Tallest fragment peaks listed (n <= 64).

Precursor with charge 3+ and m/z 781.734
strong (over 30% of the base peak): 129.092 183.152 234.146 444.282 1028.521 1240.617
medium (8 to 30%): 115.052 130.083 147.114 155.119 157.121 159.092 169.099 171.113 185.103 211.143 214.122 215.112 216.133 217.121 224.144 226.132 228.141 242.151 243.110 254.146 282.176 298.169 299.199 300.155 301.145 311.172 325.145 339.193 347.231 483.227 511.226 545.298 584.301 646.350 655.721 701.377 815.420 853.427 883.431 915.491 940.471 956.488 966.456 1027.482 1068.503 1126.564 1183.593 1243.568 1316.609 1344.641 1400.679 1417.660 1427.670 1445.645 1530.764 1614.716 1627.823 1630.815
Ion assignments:
147.114: y1 +K
234.146: y2 +S
347.231: y3 +I
444.282: y4 +P
242.151: b3 +GAL
815.420: b9
216.133: y2-H2O
217.121: y2-NH3
224.144: b3-H2O
300.155: TTP internal
159.092: immonium W
Sequence: GALGGVSSWALRNPDSETTPISK (fairly confident)
Modifications: none
Calculated mass: 2342.1866 Da
Intensity explained: 27%
From protein: Tubulin-like protein (Cgl2723, Q8NM57)
Position in protein: 100-122
Taxon: Corynebacterium glutamicum
Neutral mass: 2342.180 Da
Order not shown by the fragments: G1-L3, G4-W9, A10-T19

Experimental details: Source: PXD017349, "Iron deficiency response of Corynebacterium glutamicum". The sample originates from Corynebacterium glutamicum ATCC 13032. The study examines how the soil bacterium Corynebacterium glutamicum adjusts its proteome to iron limitation during growth in glucose minimal medium. Wild-type cells were grown with regular (36 µM) or low (1 µM) iron in biological triplicates, with technical replicates, and harvested in late exponential phase. They were analysed by shotgun nanoLC-MS/MS and SWATH-MS quantification. Sample conditions: strain: ATCC 13032; genotype: wild type; material: cells; medium: glucose minimal medium; time: late exponential phase; treatment: regular iron; dose: 36 µM iron. Digestion of the proteins employed trypsin. Recorded on TripleTOF 6600.